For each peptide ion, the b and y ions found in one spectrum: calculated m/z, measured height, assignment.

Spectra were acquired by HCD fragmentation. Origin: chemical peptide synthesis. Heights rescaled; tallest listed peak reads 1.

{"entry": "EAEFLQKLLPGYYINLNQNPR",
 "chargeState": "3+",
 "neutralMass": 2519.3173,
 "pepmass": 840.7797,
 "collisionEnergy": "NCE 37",
 "moz": [175.1190,201.0870,272.1717,330.1296,386.2146,477.1980,514.2732,566.2989,590.2820,628.3162,718.3406,724.8677,741.4002,846.4356,855.4431,959.5197,968.5272,1072.6038,1131.5906,1226.6780,1294.6538,1351.6753,1389.7413,1448.7281],
 "y": [0.103,0.164,0.397,0.214,0.166,0.099,0.194,0.060,0.100,0.602,0.083,0.027,0.380,0.053,1.000,0.233,0.442,0.203,0.243,0.027,0.040,0.078,0.037,0.246],
 "assignment": ["y1","b2","y2","b3","y3","b4","y4","y9^2+","b5","y5","b6","y12^2+","y6","b7","y7","b8","y8","b9","y9","b11","y10","y11","b12","y12"]}

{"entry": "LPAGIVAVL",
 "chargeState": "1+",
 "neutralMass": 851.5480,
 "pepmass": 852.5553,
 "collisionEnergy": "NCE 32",
 "moz": [211.1441,231.1703,282.1812,302.2074,339.2027,452.2867,551.3552,622.3923,721.4607,739.4713],
 "y": [0.097,0.068,0.074,0.020,1.000,0.638,0.505,0.544,0.265,0.094],
 "assignment": ["b2","y2","b3","y3","b4","b5","b6","b7","b8","y8"]}

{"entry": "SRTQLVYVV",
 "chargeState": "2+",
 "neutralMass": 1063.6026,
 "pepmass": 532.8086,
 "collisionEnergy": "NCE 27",
 "moz": [118.0863,217.1547,244.1404,293.6690,343.2032,345.1881,380.2180,424.7349,473.2467,474.2691,479.2864,586.3307,685.3992,821.4767,848.4625,947.5309],
 "y": [0.091,0.199,0.004,0.022,0.132,0.003,0.044,0.220,0.022,0.038,0.004,0.114,0.595,0.015,1.000,0.257],
 "assignment": ["y1","y2","b2","b5^2+","b6^2+","b3","y3","b7^2+","b4","b8^2+","y4","b5","b6","y7","b7","b8"]}

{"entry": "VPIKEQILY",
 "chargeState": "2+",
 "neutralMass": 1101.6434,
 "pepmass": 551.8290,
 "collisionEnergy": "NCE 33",
 "moz": [182.0812,197.1284,284.1787,295.1652,310.2125,348.2080,404.7500,408.2493,438.3075,461.2920,502.2948,567.3501,695.4086,793.4454,808.4927,906.5295,921.5768,1003.5823],
 "y": [0.802,0.234,0.008,0.526,0.065,0.061,0.215,0.010,0.078,0.035,0.369,0.104,0.530,0.154,1.000,0.117,0.172,0.109],
 "assignment": ["y1","b2","b5^2+","y2","b3","b6^2+","b7^2+","y3","b4","b8^2+","y8^2+","b5","b6","y6","b7","y7","b8","y8"]}

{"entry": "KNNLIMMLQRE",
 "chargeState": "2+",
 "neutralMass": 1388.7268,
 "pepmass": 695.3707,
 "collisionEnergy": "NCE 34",
 "moz": [148.0604,243.1452,304.1616,357.1881,432.2201,470.2722,545.3042,583.3562,621.8441,676.3447,714.3967,807.3851,845.4372,920.4692,958.5212,1033.5533,1086.5798,1147.5962,1261.6392],
 "y": [0.073,0.215,0.100,0.112,0.136,0.141,0.181,0.104,0.039,0.336,0.036,1.000,0.025,0.772,0.019,0.232,0.011,0.350,0.353],
 "assignment": ["y1","b2","y2","b3","y3","b4","y4","b5","b10^2+","y5","b6","y6","b7","y7","b8","y8","b9","y9","y10"]}

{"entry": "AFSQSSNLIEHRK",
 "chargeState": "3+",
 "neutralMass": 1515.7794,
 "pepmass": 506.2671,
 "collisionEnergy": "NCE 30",
 "moz": [147.1128,219.1128,220.6400,303.2139,306.1448,440.2728,455.2669,498.7829,542.2989,569.3154,606.3282,649.8442,682.3995,723.3784,795.4835,909.5265,996.5585,1083.5906],
 "y": [0.033,0.140,0.010,0.025,0.027,0.080,0.011,0.054,0.354,0.168,0.153,1.000,0.127,0.088,0.029,0.038,0.036,0.081],
 "assignment": ["y1","b2","y3^2+","y2","b3","y3","y7^2+","y8^2+","y9^2+","y4","y10^2+","y11^2+","y5","y12^2+","y6","y7","y8","y9"]}

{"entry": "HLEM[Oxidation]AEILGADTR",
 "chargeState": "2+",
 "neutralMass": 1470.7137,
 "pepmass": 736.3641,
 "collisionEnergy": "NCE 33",
 "moz": [175.1190,251.1503,276.1666,380.1928,391.1936,462.2307,519.2521,527.2283,598.2654,611.2926,632.3362,745.4203,840.3920,874.4629,945.5000,953.4761,1010.4976,1081.5347,1092.5354,1196.5616,1221.5780,1334.6620],
 "y": [0.078,0.757,1.000,0.103,0.034,0.021,0.131,0.053,0.048,0.010,0.139,0.126,0.063,0.113,0.162,0.043,0.011,0.013,0.075,0.066,0.219,0.075],
 "assignment": ["y1","b2","y2","b3","y3","y4","y5","b4","b5","y11^2+","y6","y7","b7","y8","y9","b8","b9","b10","y10","b11","y11","y12"]}

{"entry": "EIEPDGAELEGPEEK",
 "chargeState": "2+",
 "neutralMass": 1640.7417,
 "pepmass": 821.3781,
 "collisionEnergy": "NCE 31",
 "moz": [147.1128,243.1339,276.1554,372.1765,405.1980,502.2508,559.2722,635.7935,641.2777,688.3148,700.3148,712.3148,801.3989,841.3574,930.4415,1001.4786,1058.5000,1173.5270,1270.5797,1399.6223],
 "y": [0.061,0.356,0.126,0.084,0.013,0.206,0.827,0.610,0.009,0.366,0.009,0.122,0.416,0.027,0.336,0.109,0.411,0.281,1.000,0.080],
 "assignment": ["y1","b2","y2","b3","y3","y4","y5","y12^2+","b6","y6","y13^2+","b7","y7","b8","y8","y9","y10","y11","y12","y13"]}

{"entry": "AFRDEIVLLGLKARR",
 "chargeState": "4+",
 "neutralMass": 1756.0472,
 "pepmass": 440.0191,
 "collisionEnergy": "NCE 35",
 "moz": [175.1190,219.1128,245.6241,265.6797,271.8521,309.5468,310.1454,322.2217,331.2201,350.7325,366.6874,375.2139,402.2572,407.2745,463.8165,490.2408,513.3508,513.6545,530.3521,562.6773,569.8928,619.2834,643.4362,700.4576,732.3675,813.5417,831.4359,944.5200],
 "y": [0.159,0.010,0.008,0.032,0.007,0.012,0.034,0.038,0.007,0.446,0.009,0.016,0.024,0.691,1.000,0.080,0.512,0.036,0.032,0.082,0.025,0.587,0.009,0.056,0.435,0.012,0.158,0.037],
 "assignment": ["y1","b2","b4^2+","y4^2+","y7^3+","y8^3+","b5^2+","y5^2+","y2","y6^2+","b6^2+","b3","y3","y7^2+","y8^2+","b4","y9^2+","y13^3+","y4","y14^3+","y10^2+","b5","y5","y6","b6","y7","b7","b8"]}

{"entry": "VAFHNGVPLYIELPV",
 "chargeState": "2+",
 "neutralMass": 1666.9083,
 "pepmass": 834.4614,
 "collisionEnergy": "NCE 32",
 "moz": [171.1128,215.1390,328.2231,411.7165,455.2401,468.2585,549.7902,569.2831,606.3322,626.3045,670.8535,725.3729,822.4257,935.5098,1098.5731,1211.6571,1340.6997,1453.7838],
 "y": [0.004,1.000,0.063,0.047,0.024,0.044,0.137,0.040,0.024,0.091,0.013,0.508,0.010,0.170,0.208,0.048,0.123,0.068],
 "assignment": ["b2","y2","y3","b8^2+","b4","b9^2+","b10^2+","b5","b11^2+","b6","b12^2+","b7","b8","b9","b10","b11","b12","b13"]}

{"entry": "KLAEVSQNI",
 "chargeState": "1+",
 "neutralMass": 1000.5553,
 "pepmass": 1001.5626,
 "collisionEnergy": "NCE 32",
 "moz": [313.2234,442.2660,541.3344,628.3665,756.4250,870.4680],
 "y": [0.239,0.606,1.000,0.352,0.488,0.296],
 "assignment": ["b3","b4","b5","b6","b7","b8"]}